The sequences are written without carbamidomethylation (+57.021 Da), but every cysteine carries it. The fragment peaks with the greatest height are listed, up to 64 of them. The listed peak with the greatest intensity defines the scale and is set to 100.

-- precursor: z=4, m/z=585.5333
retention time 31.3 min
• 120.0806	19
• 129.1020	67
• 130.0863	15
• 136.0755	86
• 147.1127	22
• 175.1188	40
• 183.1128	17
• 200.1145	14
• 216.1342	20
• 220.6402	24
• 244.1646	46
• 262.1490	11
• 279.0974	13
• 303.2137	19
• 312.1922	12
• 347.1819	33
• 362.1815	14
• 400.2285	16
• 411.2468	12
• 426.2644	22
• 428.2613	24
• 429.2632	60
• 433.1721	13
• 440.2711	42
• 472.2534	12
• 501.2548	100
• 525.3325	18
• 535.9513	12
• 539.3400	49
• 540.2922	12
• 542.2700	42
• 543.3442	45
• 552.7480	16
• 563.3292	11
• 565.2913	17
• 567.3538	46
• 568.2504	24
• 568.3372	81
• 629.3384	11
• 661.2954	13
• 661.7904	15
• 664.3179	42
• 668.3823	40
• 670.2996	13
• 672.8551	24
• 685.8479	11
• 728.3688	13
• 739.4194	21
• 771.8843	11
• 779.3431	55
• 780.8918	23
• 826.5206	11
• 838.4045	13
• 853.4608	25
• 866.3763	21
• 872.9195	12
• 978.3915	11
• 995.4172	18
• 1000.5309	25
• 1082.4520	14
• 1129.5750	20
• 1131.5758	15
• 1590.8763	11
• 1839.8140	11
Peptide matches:
- [Carbamyl]-RFPGYDSESKEFNAEVHRK: high
Modifications: carbamylation on the N-terminus
Elemental formula: C102H151N31O33
Monoisotopic mass: 2338.1091 Da
Precursor mass error: -2.1 ppm
Explained intensity: 60%
Backbone bonds with an ion: 17 of 18
From protein: Large ribosomal subunit protein uL18 (RPL5, P46777)
Observed mass: 2338.104 Da
Stretches of unproven order: P3-G4
Peak identities: 120.0806 [imm(F)]; 129.1020 [y1-H2O]; 130.0863 [y1-NH3]; 136.0755 [imm(Y)]; 147.1127 [y1]; 200.1145 [b1]; 216.1342 [internal SK]; 220.6402 [y3²⁺]; 279.0974 [internal YD]; 303.2137 [y2]; 347.1819 [b2]; 433.1721 [internal PGYD]; 440.2711 [y3]; 501.2548 [b4]; 539.3400 [y4]; 565.2913 [y9²⁺]; 629.3384 [y10²⁺]; 661.2954 [b11-H2O²⁺]; 661.7904 [b11-NH3²⁺]; 664.3179 [b5]; 668.3823 [y5]; 670.2996 [b11²⁺]; 672.8551 [y11²⁺]; 728.3688 [y12-H2O²⁺]; 739.4194 [y6]; 771.8843 [y13-H2O²⁺]; 779.3431 [b6]; 780.8918 [y13²⁺]; 838.4045 [y14²⁺]; 853.4608 [y7]; 866.3763 [b7]; 978.3915 [b8-NH3]; 995.4172 [b8]; 1000.5309 [y8]; 1082.4520 [b9]; 1129.5750 [y9]

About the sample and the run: Organism: Homo sapiens. Sample conditions: clinical group: histologically normal; time: adult; material: natural killer cells; extract: basic reversed-phase peptide fractionation; method: basic reversed-phase fractionation, LTQ Orbitrap Elite; fraction: 25. For digestion, trypsin was used. Fragmentation was carried out by HCD.